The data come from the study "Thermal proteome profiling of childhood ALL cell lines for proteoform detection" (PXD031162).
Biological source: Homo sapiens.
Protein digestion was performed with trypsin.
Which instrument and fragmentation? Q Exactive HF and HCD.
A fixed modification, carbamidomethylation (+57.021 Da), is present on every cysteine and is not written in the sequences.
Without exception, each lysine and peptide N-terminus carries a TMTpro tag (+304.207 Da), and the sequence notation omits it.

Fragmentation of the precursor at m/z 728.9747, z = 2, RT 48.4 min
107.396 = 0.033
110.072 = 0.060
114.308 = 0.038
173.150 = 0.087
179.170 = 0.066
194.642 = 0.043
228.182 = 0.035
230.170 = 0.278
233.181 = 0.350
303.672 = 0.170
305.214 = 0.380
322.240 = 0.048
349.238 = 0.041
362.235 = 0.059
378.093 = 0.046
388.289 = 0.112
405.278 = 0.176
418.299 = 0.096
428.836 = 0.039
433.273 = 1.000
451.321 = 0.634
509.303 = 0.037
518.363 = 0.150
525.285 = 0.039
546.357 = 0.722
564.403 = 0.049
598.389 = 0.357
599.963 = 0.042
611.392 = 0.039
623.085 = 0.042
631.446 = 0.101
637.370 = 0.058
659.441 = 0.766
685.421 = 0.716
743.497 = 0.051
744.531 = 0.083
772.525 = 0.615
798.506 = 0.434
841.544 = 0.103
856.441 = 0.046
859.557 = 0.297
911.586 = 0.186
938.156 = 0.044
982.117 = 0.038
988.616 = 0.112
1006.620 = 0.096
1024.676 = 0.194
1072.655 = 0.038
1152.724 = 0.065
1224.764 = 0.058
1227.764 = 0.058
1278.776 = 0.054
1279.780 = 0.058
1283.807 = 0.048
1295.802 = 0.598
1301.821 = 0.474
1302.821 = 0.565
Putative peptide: QLLLSFK (60%); else QILLSFK (40%)
What each peak is for the leading candidate: 305.21 -> cleaved tag | 405.28 -> a1 | 433.27 -> b1 | 451.32 -> y1 | 518.36 -> a2 | 546.36 -> b2 | 598.39 -> y2 | 631.45 -> a3 | 659.44 -> b3 | 685.42 -> y3 | 744.53 -> a4 | 772.53 -> b4 | 798.51 -> y4 | 841.54 -> b5-H2O | 859.56 -> b5 | 911.59 -> y5 | 988.62 -> b6-H2O | 1006.62 -> b6 | 1024.68 -> y6